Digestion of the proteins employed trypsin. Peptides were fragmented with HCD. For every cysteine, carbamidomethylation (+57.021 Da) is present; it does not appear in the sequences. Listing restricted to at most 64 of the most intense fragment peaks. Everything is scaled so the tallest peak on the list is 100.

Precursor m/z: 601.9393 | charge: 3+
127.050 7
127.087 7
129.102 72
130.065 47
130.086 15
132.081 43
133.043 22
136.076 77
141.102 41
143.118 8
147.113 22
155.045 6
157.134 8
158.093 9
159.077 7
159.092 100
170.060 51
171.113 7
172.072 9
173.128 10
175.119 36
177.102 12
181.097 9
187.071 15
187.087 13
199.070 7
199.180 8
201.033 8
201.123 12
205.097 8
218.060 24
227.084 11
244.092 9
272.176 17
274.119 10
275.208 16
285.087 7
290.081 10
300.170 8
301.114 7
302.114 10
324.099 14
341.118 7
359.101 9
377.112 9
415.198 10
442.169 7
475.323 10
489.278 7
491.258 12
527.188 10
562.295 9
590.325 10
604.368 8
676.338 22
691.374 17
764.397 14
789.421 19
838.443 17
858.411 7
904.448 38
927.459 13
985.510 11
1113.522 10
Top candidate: WGNEGFGEYCESLKK (firm)
Mods: only the fixed ones | Molecular formula: C80H114N20O26S | Matched intensity: 37% | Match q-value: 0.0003 | Measured neutral mass: 1802.796 Da
Labelled peaks:
127.050 7 none
127.087 7 none
129.102 72 y(1)-18
130.065 47 none
130.086 15 y(1)-17
132.081 43 none
133.043 22 immonium C(cam)
136.076 77 immonium Y
141.102 41 none
143.118 8 none
147.113 22 y(1)
155.045 6 none
157.134 8 none
158.093 9 none
159.077 7 none
159.092 100 immonium W
170.060 51 none
171.113 7 none
172.072 9 none
173.128 10 none
175.119 36 none
177.102 12 none
181.097 9 none
187.071 15 none
187.087 13 none
199.070 7 none
199.180 8 none
201.033 8 none
201.123 12 none
205.097 8 none
218.060 24 none
227.084 11 none
244.092 9 none
272.176 17 none
274.119 10 none
275.208 16 y(2)
285.087 7 none
290.081 10 none
300.170 8 none
301.114 7 int(GNE)
302.114 10 none
324.099 14 none
341.118 7 none
359.101 9 int(CES-18)
377.112 9 int(CES)
415.198 10 none
442.169 7 none
475.323 10 y(4)
489.278 7 none
491.258 12 none
527.188 10 b(5)-17
562.295 9 none
590.325 10 none
604.368 8 y(5)
676.338 22 none
691.374 17 none
764.397 14 y(6)
789.421 19 none
838.443 17 none
858.411 7 none
904.448 38 none
927.459 13 y(7)
985.510 11 none
1113.522 10 y(9)
Likely interfering peptide: LWDLNAGTSAR (2+, m/z 602.31): 175.119 y(1), 300.170 b(2), 415.198 b(3), 491.258 y(5), 562.295 y(6), 676.338 y(7), 789.421 y(8), 904.448 y(9)